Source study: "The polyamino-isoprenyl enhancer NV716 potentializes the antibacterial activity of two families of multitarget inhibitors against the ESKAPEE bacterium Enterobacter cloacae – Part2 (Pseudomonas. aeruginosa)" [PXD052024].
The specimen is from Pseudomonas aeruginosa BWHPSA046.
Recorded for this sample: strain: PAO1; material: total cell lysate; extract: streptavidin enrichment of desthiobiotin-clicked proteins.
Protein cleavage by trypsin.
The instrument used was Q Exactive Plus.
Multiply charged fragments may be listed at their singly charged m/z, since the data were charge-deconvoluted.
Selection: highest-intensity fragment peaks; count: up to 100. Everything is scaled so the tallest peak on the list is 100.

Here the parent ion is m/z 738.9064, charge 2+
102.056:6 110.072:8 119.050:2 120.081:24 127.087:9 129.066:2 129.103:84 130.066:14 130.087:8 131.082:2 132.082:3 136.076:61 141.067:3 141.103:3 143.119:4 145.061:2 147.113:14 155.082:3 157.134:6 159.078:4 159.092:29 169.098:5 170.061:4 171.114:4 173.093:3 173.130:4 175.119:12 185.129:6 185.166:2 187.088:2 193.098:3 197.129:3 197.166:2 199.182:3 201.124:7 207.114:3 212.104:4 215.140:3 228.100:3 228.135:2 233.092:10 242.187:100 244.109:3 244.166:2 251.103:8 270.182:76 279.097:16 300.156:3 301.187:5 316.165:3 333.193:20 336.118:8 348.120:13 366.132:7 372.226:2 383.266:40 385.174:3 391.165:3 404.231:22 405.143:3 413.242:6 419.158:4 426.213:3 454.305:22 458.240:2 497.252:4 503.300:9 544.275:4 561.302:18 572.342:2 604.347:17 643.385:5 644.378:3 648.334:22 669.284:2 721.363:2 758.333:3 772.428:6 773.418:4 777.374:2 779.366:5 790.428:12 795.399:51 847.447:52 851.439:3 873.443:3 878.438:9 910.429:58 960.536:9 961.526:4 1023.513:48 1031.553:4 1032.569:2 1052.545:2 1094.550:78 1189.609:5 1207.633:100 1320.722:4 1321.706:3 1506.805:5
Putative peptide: [Carbamidomethyl]-VLLALDFSPTSTR
Confidence in the match: 0.85
Also possible: other (confidence 0.15)
Error: -0.1 ppm | Matched intensity: 58%
Peaks accounted for: 120.081 immonium F, 129.103 a_1, 157.134 LA-28 internal, 175.119 y_1, 185.129 LA internal, 242.187 a_2, 270.182 b_2, 300.156 ALD internal, 383.266 b_3, 413.242 LALD internal, 454.305 b_4, 544.275 y_5-17, 561.302 y_5, 648.334 y_6, 795.399 y_7, 910.429 y_8, 1023.513 y_9, 1094.550 y_10, 1207.633 y_11, 1320.722 y_12